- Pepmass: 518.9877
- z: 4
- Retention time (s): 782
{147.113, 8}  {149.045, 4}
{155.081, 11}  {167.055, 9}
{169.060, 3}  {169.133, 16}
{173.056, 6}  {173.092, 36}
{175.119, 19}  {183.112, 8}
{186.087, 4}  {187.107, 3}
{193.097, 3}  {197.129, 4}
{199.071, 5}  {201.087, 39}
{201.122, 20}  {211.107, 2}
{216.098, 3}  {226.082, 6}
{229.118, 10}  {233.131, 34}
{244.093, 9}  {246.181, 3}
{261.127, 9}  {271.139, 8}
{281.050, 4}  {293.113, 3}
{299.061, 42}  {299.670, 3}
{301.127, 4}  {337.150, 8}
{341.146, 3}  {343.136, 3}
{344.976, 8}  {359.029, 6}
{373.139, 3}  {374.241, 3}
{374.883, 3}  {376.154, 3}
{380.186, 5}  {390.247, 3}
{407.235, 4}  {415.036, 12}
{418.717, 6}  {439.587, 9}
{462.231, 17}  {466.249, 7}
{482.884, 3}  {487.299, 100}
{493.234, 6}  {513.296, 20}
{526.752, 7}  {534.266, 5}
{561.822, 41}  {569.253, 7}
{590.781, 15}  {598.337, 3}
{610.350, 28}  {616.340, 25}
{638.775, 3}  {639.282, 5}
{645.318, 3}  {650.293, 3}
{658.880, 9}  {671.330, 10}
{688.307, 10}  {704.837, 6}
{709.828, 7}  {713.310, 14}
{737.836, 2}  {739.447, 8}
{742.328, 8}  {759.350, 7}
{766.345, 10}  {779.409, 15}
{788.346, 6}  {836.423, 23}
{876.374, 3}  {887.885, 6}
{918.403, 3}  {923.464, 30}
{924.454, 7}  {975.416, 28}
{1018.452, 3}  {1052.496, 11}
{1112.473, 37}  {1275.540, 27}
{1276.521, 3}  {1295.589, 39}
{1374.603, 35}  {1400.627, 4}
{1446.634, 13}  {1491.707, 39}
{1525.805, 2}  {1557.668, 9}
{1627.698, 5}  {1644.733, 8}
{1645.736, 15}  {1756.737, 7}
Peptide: AEVENGVVYHGSC[+57.0215]HC[+57.0215]GAVK, 0.99
Formula: C86H133N27O29S2
Mass error: +0.6 ppm
Bond coverage: 13 of 18
Source protein: CENP-V/GFA domain-containing protein (SMACR_01804, A0A8S9A3H4)
Precursor neutral mass: 2071.922 Da
Order taken from the database: A1-E2, V3-E4, N5-V7, S12-C13
Peak labels: 147.113 y1, 173.092 a2, 201.087 b2, 246.181 y2, 271.139 NGV internal, 374.241 y4, 534.266 y5, 671.330 y6, 918.403 y8, 975.416 y9, 1112.473 y10, 1275.540 y11, 1374.603 y12, 1627.698 y15-NH3, 1644.733 y15, 1645.736 y15 13C, 1756.737 b16
Probable co-eluting peptide: M[+15.9949]LDGAESGYEPSKR, 3+, precursor 519.24. Ions: 175.119 y1, 261.127 b2, 376.154 b3, 390.247 y3, 487.299 y4, 616.340 y5, 779.409 y6, 836.423 y7, 923.464 y8, 1052.496 y9, 1295.589 y12

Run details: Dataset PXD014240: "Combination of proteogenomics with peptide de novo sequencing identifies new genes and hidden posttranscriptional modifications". Material from Sordaria macrospora was analysed. Recorded for this sample: strain: R19027 (wild type); genotype: wild type; genome: PRJNA391581; material: mycelium; time: 7 days; medium: BMM liquid medium; method: trypsin digestion, pH 8. For digestion, trypsin was used.